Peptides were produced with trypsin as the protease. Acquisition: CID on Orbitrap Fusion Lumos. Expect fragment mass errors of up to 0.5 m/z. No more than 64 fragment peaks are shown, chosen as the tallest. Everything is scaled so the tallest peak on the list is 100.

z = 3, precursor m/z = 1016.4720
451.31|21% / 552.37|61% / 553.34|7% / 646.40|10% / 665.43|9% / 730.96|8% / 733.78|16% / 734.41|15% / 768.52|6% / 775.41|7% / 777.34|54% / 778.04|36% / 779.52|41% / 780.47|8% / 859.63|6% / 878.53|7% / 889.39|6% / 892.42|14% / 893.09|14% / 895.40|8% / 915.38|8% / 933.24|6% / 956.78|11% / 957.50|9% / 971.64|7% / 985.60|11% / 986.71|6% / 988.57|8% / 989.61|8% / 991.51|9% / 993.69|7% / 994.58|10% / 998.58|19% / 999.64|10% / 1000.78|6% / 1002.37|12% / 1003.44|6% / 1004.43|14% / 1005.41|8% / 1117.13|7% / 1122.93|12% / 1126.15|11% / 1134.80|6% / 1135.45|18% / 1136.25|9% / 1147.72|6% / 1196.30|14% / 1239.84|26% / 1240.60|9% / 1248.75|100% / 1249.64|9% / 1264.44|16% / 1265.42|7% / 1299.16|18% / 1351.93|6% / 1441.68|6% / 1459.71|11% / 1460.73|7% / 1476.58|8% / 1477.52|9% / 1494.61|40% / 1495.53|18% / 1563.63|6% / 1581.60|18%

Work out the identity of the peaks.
[(451.31, "y1 +K[TMTpro]"), (552.37, "y2 +T"), (665.43, "y3 +I"), (779.52, "y4 +N"), (878.53, "y5 +V"), (777.34, "y11^2+"), (1135.45, "b10"), (1264.44, "b11 +E"), (1494.61, "b13 +TE"), (1581.60, "b14 +S"), (1248.75, "b22^2+"), (1476.58, "b13-18"), (1477.52, "b13-17"), (1563.63, "b14-18"), (1126.15, "b20-18^2+"), (892.42, "b8 or y13^2+"), (1299.16, "b23^2+ or y20-18^2+"), (553.34, "y2 isotope"), (780.47, "y4 isotope"), (1136.25, "b10 isotope"), (1265.42, "b11 isotope"), (1495.53, "b13 isotope")]

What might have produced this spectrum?
DVMSDETNNEETESPSQEFVNITK[TMTpro]
Assignment confidence: high
Other candidates: nothing close

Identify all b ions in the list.
b10, b11, b13, b14 and b22.